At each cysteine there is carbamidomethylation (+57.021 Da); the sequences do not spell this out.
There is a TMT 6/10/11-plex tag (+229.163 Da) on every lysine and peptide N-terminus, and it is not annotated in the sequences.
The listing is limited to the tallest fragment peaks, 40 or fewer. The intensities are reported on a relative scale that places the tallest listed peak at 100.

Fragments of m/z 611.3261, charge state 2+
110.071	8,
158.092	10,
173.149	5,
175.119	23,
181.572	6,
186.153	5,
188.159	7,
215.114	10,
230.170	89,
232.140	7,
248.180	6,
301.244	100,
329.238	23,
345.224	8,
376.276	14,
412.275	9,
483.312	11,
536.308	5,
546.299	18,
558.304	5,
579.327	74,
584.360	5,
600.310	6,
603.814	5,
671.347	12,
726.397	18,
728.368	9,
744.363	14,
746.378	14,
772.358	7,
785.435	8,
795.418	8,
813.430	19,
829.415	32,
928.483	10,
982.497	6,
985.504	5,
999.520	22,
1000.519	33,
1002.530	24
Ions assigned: 175.119 (y(1) +R), 232.140 (y(2) +G), 345.224 (y(3) +I), 546.299 (y(5) +NS), 746.378 (y(7) +AE), 329.238 (b(1) +V), 158.092 (y(1)-NH3), 215.114 (y(2)-NH3), 728.368 (y(7)-H2O), 829.415 (y(8)-CH4SO), 412.275 (b(2)-CH4SO), 483.312 (b(3)-CH4SO), 726.397 (b(5)-CH4SO), 813.430 (b(6)-CH4SO), 301.244 (a(1)), 579.327 (p-CH4SO²⁺), 230.170 (intact tag)
ID: VM(ox)AENSIGR (prob. 99%)
Modified residues: oxidation on M2 | Formula: C47[13C]4H89N14[15N]O17S | Monoisotopic mass: 1220.6386 Da | Share of listed intensity explained: 68% | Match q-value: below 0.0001 | Protein match: Neuronal cell adhesion molecule (Nrcam, Q810U4) | Taxon: Mus musculus | Residues the ladder does not order: A3-E4, N5-S6

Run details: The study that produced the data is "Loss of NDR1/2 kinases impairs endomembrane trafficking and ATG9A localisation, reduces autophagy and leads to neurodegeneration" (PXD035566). Source organism: Mus musculus. Conditions of this sample: strain: C57BL/6J background; material: hippocampus; time: postnatal day 20; extract: total proteome (phospho-enrichment flow-through), high-pH reversed-phase fraction; tmt mix: 5 control and 5 Ndr1/2 double knockout hippocampi; fraction: high-pH fraction 4. Cleavage enzyme: trypsin. Acquisition details: instrument Orbitrap Eclipse, fragmentation HCD.